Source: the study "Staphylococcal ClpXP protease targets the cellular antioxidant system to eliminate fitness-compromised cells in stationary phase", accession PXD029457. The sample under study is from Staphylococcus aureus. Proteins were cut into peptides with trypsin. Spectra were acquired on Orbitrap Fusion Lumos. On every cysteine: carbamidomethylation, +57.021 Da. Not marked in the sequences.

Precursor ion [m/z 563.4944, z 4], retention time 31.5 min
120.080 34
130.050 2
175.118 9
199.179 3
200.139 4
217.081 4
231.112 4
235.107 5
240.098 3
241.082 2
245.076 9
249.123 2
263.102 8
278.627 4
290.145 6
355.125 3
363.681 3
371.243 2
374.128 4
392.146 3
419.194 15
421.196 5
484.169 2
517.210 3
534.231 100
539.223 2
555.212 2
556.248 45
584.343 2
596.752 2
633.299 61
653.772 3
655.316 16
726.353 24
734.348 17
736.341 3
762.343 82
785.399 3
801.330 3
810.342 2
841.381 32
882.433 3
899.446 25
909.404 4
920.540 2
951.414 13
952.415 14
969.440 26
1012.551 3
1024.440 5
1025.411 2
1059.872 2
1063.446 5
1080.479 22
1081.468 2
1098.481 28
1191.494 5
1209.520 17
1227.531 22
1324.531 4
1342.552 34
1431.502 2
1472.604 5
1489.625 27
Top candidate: RFDDVEFDEEQDAVHEDR - 99%
Precursor error: +1.0 ppm
Intensity explained: 86%
Organism: Staphylococcus aureus
Observed mass: 2249.948 Da
Order not fixed by the main ion series: R1-D4
Explained peaks:
b4: 534.231
b6: 762.343
b5: 633.299
y4: 556.248
y11: 1342.552
imm(F): 120.080
y7: 841.381
y9: 1098.481
y12: 1489.625
y8: 969.440
y6: 726.353
y10: 1227.531
y9-18: 1080.479
y10-18: 1209.520
a6: 734.348
y5: 655.316
y3: 419.194
y8-17: 952.415
y1: 175.118
int(DE): 245.076
int(FD): 263.102
y2: 290.145
b8: 1024.440
y12-17: 1472.604
y7^2: 421.196
int(FD-28): 235.107
b7: 909.404
int(DE-28): 217.081
y11-18: 1324.531
y4^2: 278.627
int(EFD): 392.146
y6^2: 363.681
b4-17: 517.210
y4-17: 539.223